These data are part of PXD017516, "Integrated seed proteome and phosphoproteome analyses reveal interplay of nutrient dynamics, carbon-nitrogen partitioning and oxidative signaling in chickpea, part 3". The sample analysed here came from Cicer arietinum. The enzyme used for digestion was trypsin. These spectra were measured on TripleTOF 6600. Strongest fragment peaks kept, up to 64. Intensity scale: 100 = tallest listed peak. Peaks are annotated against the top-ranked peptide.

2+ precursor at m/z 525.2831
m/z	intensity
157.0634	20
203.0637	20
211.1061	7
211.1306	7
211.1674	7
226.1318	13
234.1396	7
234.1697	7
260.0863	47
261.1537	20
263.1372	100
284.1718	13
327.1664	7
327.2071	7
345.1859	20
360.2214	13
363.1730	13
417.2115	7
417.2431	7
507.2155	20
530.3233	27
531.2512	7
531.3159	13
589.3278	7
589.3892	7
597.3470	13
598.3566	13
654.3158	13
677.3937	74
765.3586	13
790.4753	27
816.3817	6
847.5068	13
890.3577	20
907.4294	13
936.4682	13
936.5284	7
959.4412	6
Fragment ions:
261.1537 y2
360.2214 y3
530.3233 y5
677.3937 y6
790.4753 y7
847.5068 y8
203.0637 b2
260.0863 b3
417.2431 int(FGLV)
Ranking:
1. SDGLFGLVNK	99%
Precursor error: -3.5 ppm; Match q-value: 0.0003; Species: Cicer arietinum; Stretches of unproven order: S1-D2, G6-L7, N9-K10